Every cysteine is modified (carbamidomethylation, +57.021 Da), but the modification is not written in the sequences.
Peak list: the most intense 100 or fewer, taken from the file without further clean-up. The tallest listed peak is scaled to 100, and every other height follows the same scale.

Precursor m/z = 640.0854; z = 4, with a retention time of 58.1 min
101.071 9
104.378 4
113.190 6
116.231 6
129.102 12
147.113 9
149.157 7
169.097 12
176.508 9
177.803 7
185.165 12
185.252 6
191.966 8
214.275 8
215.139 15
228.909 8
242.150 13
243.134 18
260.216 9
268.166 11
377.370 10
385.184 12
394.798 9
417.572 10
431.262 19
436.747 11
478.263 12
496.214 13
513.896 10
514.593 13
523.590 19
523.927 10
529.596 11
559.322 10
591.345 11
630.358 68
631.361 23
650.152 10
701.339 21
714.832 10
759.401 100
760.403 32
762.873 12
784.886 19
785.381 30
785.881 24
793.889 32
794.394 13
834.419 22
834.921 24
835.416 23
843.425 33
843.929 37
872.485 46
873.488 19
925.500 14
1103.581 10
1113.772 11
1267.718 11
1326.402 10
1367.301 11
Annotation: a1 (101.071) | y1-H2O (129.102) | y1 (147.113) | int PA (169.097) | int IE-CO (215.139) | int IE (243.134) | int PAV (268.166) | int AQNA (385.184) | y4 (431.262) | y8++ (436.747) | b14+++ (529.596) | y5 (559.322) | y6 (630.358) | y6 isotope (631.361) | y7 (759.401) | y7 isotope (760.403) | b14-H2O++ (784.886) | b14-NH3++ (785.381) | b14-NH3++ isotope (785.881) | b14++ (793.889) | b14++ isotope (794.394) | b15-H2O++ (834.419) | b15-H2O++ isotope (834.921) | b15-H2O++ 2nd isotope (835.416) | b15++ (843.425) | b15++ isotope (843.929) | y8 (872.485) | y8 isotope (873.488)
Likeliest peptide: QM[+15.9949]SVKEDLDKVEPAVIEAQNAVK
Conf.: 0.90
Other possibilities: n/a
PTMs: oxidation on M2
Chemical formula: C109H185N29O39S
Mass error: +0.8 ppm
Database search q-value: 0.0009
Protein: Cytoplasmic dynein 1 heavy chain 1 (DYNC1H1, Q14204)
Species: Homo sapiens
Measured neutral mass: 2556.312 Da
Order not fixed by the main ion series: Q1-A14, N20-V22

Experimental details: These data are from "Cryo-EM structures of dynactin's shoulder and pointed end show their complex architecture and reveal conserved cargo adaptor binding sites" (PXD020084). organism=Homo sapiens. Sample conditions: run type: fraction series; material: purified dynactin complex from brain; treatment: BS3 crosslinking; dose: 1.5 mM BS3; time: 2 hours crosslinking at 4 °C; extract: strong cation exchange crosslink enrichment; fraction: SCX fractions 18-19. The sample was digested using trypsin. Data acquired on Orbitrap Fusion Lumos.